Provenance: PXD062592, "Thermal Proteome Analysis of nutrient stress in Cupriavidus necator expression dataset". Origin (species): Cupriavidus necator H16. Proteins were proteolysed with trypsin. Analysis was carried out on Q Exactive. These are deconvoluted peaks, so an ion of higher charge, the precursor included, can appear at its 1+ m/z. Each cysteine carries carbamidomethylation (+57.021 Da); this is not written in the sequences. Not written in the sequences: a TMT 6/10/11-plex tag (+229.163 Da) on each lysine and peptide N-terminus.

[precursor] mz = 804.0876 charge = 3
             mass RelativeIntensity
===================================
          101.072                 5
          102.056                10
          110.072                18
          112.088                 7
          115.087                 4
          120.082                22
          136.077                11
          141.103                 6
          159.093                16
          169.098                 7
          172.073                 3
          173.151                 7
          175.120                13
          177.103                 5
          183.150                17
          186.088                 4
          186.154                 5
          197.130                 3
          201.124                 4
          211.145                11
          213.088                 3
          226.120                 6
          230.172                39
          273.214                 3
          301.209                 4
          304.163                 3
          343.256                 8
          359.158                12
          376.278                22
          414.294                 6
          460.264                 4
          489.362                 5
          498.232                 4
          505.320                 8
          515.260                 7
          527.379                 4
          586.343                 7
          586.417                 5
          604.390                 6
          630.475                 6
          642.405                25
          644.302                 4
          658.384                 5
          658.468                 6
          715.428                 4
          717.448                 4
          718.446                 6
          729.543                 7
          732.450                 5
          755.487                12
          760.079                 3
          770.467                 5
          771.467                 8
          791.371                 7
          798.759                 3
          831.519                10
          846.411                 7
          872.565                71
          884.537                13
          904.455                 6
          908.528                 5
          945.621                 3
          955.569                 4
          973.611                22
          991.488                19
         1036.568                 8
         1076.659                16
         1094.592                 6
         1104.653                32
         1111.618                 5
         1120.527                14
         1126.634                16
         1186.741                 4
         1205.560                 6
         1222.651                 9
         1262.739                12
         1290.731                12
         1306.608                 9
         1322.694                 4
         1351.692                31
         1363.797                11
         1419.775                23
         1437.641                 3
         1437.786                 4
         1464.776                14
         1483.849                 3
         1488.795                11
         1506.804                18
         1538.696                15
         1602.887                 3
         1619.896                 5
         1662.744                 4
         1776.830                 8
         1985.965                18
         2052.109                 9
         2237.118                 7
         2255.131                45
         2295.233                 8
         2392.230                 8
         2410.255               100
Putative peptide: AKVDTMWESLFERPAGN(deam) [0.99]
Modified residues: deamidation on N17; Chemical formula: C102[13C]8H170N24[15N]2O32S; Theoretical neutral mass: 2409.2404 Da; Precursor mass error: +0.2 ppm; Share of listed intensity explained: 50%; Bond coverage: 12 of 16; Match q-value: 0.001; Protein: 3-octaprenyl-4-hydroxybenzoate carboxy-lyase (ubiD, Q0K7T5); Residues: 493-509; Protein's organism: Cupriavidus necator; Observed mass: 2409.241 Da; Order not fixed by the main ion series: V3-D4, P14-N17
Peaks accounted for: 2410.255 = p, 872.565 = b4, 230.172 = intact tag, 1104.653 = b6, 1419.775 = b8, 973.611 = b5, 120.082 = imm. F, 991.488 = y9, 1506.804 = b9, 1076.659 = a6, 159.093 = imm. W, 1538.696 = y13, 1120.527 = y10, 1262.739 = a7, 1290.731 = b7, 359.158 = y4, 1488.795 = b9-H2O, 102.056 = imm. E, 2052.109 = b13, 1306.608 = y11, 791.371 = y7, 515.260 = y5, 729.543 = a3, 112.088 = imm. R-NH3, 904.455 = y8, 630.475 = a2, 658.468 = b2, 226.120 = internal PAG, 1619.896 = b10, 301.209 = b1, 498.232 = y5-NH3, 644.302 = y6, 273.214 = a1, 1437.641 = y12, 945.621 = a5